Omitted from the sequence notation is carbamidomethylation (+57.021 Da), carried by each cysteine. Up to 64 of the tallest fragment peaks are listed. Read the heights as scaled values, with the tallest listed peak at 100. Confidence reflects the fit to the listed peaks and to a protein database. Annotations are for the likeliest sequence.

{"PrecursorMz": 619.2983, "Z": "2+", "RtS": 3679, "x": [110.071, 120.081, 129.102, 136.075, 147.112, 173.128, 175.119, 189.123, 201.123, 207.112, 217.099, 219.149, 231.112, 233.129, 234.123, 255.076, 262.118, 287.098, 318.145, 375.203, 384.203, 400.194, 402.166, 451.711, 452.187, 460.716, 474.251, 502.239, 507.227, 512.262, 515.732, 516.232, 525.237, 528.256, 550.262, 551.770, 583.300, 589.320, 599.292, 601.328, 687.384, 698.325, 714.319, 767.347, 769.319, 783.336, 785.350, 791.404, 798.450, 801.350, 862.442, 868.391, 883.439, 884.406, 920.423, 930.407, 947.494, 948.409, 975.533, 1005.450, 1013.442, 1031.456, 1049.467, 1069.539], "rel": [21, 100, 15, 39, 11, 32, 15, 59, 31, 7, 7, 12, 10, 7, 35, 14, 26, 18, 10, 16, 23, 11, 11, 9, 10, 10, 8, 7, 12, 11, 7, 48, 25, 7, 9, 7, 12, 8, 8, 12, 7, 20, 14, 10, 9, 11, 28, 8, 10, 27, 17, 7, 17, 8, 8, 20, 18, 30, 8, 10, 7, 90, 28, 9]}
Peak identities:
110.07,H immonium
120.08,F immonium
173.13,internal-TV-28
189.12,y2
201.12,internal-TV
219.15,a2
400.19,b3
516.23,b10-18^2
525.24,b10^2
528.26,b5
599.29,b6
714.32,b7
783.34,b8-18
801.35,b8
930.41,b9-18
1031.46,b10-18
1049.47,b10
Best match: FVH[Oxidation]GAADSFTVA [0.65]; else something unlisted [0.35]
Precursor neutral mass: 1236.582 Da

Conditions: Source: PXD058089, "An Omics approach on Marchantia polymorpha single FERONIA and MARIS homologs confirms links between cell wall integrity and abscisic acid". The sample was sourced from Marchantia polymorpha. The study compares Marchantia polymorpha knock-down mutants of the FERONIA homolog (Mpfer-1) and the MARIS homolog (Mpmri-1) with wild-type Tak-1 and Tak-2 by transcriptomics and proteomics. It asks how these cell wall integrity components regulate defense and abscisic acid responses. The sample: run type: fraction series; material: thallus with rhizoids; pooled conditions: Tak-1, Tak-2, Mpfer-1, Mpmri-1; extract: strong cation exchange fractionation; fraction: SCX fraction 8. Proteins were proteolysed with trypsin. Peptides were fragmented with HCD and the spectra were recorded on Q Exactive Plus.